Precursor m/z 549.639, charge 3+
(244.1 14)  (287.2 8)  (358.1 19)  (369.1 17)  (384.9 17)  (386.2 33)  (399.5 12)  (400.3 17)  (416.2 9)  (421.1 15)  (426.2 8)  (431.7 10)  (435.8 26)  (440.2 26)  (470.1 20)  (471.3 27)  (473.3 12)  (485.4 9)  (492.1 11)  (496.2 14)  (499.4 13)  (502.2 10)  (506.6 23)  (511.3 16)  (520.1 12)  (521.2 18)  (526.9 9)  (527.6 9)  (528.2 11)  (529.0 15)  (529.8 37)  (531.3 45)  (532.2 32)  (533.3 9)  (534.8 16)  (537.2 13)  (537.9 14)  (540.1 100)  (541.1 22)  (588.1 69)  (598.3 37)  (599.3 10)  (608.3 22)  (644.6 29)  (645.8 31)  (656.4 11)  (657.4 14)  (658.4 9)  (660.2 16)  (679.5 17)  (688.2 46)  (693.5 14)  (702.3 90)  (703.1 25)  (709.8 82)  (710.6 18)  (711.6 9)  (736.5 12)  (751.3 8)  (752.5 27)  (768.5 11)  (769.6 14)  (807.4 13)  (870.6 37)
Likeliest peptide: ERLEQLAAQHGGIPK (secure)
Monoisotopic mass: 1645.8900 Da | Matched intensity: 18% | Bond coverage: 8 of 14 | Organism: Acidithiobacillus caldus | Precursor neutral mass: 1645.895 Da | Stretches of unproven order: E1-E4, L6-A7, P14-K15
What each peak is: b13^2 (702.3), b12^2 (645.8), y5 (471.3), y6 (608.3), b4-NH3 or b9-H2O^2 (511.3), b7^2 (421.1), y2 (244.1), y8 (807.4), y7 (736.5), b4 (528.2), b5 (656.4)

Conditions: Species: Acidithiobacillus caldus. Sample conditions: strain: DSM 8584; genome: GCF_000175575.2; setting: axenic continuous culture, 38 °C; medium: Mackintosh basal salt medium with 5 mM potassium tetrathionate, pH 2.0. Proteolysis: trypsin. Setup: LTQ Orbitrap Elite, CID. Fragments were measured at unit resolution, so match them within 0.5 m/z.